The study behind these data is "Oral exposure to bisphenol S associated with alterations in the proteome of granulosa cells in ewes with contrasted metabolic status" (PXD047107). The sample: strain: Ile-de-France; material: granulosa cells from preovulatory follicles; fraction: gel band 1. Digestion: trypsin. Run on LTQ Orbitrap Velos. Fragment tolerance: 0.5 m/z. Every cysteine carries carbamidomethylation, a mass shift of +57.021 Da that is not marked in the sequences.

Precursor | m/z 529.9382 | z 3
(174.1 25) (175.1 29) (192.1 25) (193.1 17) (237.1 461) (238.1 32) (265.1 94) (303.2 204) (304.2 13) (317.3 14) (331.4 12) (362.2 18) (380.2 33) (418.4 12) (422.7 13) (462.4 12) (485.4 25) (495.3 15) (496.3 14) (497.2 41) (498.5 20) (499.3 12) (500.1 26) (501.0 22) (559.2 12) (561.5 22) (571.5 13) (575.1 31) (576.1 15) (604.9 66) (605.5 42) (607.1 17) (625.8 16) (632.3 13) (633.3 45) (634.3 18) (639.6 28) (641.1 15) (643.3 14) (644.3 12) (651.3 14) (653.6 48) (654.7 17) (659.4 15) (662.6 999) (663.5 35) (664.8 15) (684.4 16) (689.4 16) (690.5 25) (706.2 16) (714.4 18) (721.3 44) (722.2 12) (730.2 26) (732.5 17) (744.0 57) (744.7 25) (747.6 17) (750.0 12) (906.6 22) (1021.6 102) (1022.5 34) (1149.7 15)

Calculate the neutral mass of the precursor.
1586.793 Da, where the mass equals 3 times (m/z − 1.00728).

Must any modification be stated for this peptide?
No modifications to list.

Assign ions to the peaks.
175.1 y1, 237.1 a2, 265.1 b2, 303.2 y2, 380.2 b3, 561.5 y9++, 604.9 y10++, 633.3 y5, 634.3 y5 isotope, 662.6 y11++, 744.0 y12++

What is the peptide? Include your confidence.
* TYDSEFLVSKDKR [firm, 99%]

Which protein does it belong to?
Uncharacterized protein (A0AC11BDH1), residues 282 to 294.

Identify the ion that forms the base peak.
The ion at m/z 662.6 is y11++, corresponding to the last 11 residues (DSEFLVSKDKR), charge 2+.

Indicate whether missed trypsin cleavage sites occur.
The peptide has 2, after K10 and K12.

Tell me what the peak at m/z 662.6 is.
The peak at m/z 662.6 belongs to y11++, i.e. the last 11 residues (DSEFLVSKDKR), charge 2+.